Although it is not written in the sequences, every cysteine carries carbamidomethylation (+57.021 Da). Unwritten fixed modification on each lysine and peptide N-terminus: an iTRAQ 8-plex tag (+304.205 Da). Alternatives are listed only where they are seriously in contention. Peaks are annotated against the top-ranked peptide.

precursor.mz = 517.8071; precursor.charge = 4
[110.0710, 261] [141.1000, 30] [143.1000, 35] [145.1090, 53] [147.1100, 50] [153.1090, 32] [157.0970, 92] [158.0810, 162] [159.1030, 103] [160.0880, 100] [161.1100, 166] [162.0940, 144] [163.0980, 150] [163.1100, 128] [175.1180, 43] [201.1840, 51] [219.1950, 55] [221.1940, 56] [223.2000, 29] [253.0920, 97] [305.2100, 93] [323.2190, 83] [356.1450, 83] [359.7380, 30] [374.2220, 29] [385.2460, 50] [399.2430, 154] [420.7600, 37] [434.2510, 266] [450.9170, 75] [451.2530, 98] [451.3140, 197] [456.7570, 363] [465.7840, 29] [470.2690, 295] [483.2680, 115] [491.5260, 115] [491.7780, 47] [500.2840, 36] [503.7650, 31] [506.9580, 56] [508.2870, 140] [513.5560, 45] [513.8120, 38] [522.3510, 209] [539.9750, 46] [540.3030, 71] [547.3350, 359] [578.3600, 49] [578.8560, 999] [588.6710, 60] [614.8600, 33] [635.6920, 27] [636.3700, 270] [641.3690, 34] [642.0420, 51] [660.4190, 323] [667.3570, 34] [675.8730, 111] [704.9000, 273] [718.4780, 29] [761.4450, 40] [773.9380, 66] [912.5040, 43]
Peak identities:
- 451.3140: y1 +K
- 522.3510: y2 +A
- 718.4780: y4 +PV
- 359.7380: y4(2+)
- 578.8560: y9(2+)
- 636.3700: y10(2+) +D
- 704.9000: y11(2+) +H
- 470.2690: y11(3+)
- 761.4450: y12(2+) +L
- 434.2510: b1 +E
- 547.3350: b2 +I
- 660.4190: b3 +L
- 399.2430: b4(2+) +H
- 912.5040: b5 +D
- 456.7570: b5(2+)
- 675.8730: b10(2+)
- 450.9170: b10(3+)
- 483.2680: b11(3+) +P
- 773.9380: b12(2+) +V
- 539.9750: b13(3+) +A
- 667.3570: b10-NH3(2+)
- 513.5560: precursor-NH3(4+)
- 253.0920: int. HD
- 110.0710: imm(H)
- 305.2100: intact tag
- 451.2530: b10(3+)+i
Possible identities:
* EILHDPGRGAPVAK: 99%
PTMs: only the fixed ones | Elemental formula: C78[13C]14H154N26[15N]2O25 | Precursor mass error: -2.8 ppm | Intensity explained: 65% | Bonds covered: 9 of 13 | Source protein: 60S ribosomal protein L8 (PTTT1_LOCUS7106, A0A8J9X1P9) | Organism: Phaeodactylum tricornutum | Observed mass: 2067.199 Da

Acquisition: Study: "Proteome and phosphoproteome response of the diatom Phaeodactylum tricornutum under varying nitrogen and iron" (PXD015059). Derived from Phaeodactylum tricornutum. Enzyme: trypsin. The mass spectrometer was LTQ Orbitrap Velos.